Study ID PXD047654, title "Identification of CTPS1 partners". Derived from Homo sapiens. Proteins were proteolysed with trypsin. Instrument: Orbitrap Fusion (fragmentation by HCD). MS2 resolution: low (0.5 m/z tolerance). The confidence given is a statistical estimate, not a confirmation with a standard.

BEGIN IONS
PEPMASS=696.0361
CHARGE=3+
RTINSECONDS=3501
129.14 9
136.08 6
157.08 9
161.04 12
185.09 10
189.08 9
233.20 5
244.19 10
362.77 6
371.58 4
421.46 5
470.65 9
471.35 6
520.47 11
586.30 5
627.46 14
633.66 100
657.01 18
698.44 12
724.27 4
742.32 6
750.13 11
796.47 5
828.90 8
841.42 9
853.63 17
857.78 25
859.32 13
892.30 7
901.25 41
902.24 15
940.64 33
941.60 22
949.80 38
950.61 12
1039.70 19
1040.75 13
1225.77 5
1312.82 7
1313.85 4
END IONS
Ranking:
#1 TSPSGGTWSSVVSGVPRLSPK, firm, 99%
Mods: none | Chemical formula: C91H148N26O30 | Explained intensity: 71% | Backbone bonds with an ion: 12 of 20 | Residues whose order the peaks leave open: T1-S2, G6-T7, S10-V11, V15-S19, P20-K21
Assignments: 129.14 is y1-H2O, 189.08 is b2, 244.19 is y2, 520.47 is y10++, 633.66 is y19+++, 657.01 is y13++, 750.13 is y14++, 796.47 is y7, 828.90 is y16++, 853.63 is y8, 857.78 is y17++, 901.25 is y18++, 940.64 is y9, 941.60 is y9 isotope, 949.80 is y19++, 1039.70 is y10, 1040.75 is y10 isotope, 1225.77 is y12, 1312.82 is y13, 1313.85 is y13 isotope